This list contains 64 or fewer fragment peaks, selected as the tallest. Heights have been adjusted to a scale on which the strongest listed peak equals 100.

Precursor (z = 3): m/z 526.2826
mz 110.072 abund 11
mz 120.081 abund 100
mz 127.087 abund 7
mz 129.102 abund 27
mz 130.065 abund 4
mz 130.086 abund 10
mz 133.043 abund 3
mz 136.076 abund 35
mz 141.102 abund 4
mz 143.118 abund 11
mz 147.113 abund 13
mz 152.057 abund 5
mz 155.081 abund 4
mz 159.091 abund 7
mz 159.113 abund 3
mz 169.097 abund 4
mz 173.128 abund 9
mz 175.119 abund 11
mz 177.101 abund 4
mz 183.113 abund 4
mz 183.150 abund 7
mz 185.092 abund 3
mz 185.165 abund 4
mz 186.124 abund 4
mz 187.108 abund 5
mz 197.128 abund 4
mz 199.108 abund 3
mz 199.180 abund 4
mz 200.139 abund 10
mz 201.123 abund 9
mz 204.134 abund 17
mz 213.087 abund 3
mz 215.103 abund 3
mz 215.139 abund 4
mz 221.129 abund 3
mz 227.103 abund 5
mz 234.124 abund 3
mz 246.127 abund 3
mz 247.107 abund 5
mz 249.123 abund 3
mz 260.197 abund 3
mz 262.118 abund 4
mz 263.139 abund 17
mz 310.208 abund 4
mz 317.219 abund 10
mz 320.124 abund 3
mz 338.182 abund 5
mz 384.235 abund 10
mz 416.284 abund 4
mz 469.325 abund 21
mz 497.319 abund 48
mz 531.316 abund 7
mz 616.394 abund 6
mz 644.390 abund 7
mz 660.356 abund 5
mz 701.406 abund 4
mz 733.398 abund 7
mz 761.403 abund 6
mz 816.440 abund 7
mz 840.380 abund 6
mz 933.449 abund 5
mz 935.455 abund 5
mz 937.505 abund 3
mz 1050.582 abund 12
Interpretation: [Carbamidomethyl]-RLGIFGDTEDVLGK
P(correct): 70%
Next best: another sequence or form (30%)
Neutral mass: 1575.826 Da
Peak assignments:
mz 110.072 abund 11 n/a
mz 120.081 abund 100 Imm-F
mz 127.087 abund 7 n/a
mz 129.102 abund 27 y1-H2O
mz 130.065 abund 4 n/a
mz 130.086 abund 10 y1-NH3
mz 133.043 abund 3 n/a
mz 136.076 abund 35 n/a
mz 141.102 abund 4 n/a
mz 143.118 abund 11 n/a
mz 147.113 abund 13 y1
mz 152.057 abund 5 n/a
mz 155.081 abund 4 n/a
mz 159.091 abund 7 n/a
mz 159.113 abund 3 y3²⁺
mz 169.097 abund 4 n/a
mz 173.128 abund 9 n/a
mz 175.119 abund 11 n/a
mz 177.101 abund 4 n/a
mz 183.113 abund 4 n/a
mz 183.150 abund 7 n/a
mz 185.092 abund 3 n/a
mz 185.165 abund 4 n/a
mz 186.124 abund 4 y2-H2O
mz 187.108 abund 5 y2-NH3
mz 197.128 abund 4 n/a
mz 199.108 abund 3 n/a
mz 199.180 abund 4 n/a
mz 200.139 abund 10 n/a
mz 201.123 abund 9 n/a
mz 204.134 abund 17 y2
mz 213.087 abund 3 n/a
mz 215.103 abund 3 internal-DV
mz 215.139 abund 4 n/a
mz 221.129 abund 3 n/a
mz 227.103 abund 5 n/a
mz 234.124 abund 3 n/a
mz 246.127 abund 3 n/a
mz 247.107 abund 5 n/a
mz 249.123 abund 3 n/a
mz 260.197 abund 3 n/a
mz 262.118 abund 4 n/a
mz 263.139 abund 17 n/a
mz 310.208 abund 4 n/a
mz 317.219 abund 10 y3
mz 320.124 abund 3 internal-FGD
mz 338.182 abund 5 n/a
mz 384.235 abund 10 b3
mz 416.284 abund 4 y4
mz 469.325 abund 21 a4
mz 497.319 abund 48 b4
mz 531.316 abund 7 y5
mz 616.394 abund 6 a5
mz 644.390 abund 7 b5
mz 660.356 abund 5 y6
mz 701.406 abund 4 b6
mz 733.398 abund 7 n/a
mz 761.403 abund 6 y7
mz 816.440 abund 7 b7
mz 840.380 abund 6 n/a
mz 933.449 abund 5 y9
mz 935.455 abund 5 n/a
mz 937.505 abund 3 n/a
mz 1050.582 abund 12 n/a

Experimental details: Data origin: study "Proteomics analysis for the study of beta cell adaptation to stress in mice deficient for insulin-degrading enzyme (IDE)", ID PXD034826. The sample is from Mus musculus. Recorded for this sample: strain: NOD; material: pancreatic islets. Peptides were produced with trypsin as the protease. What were the spectra measured on? timsTOF. Charge deconvolution was applied to those fragments whose charge was readable.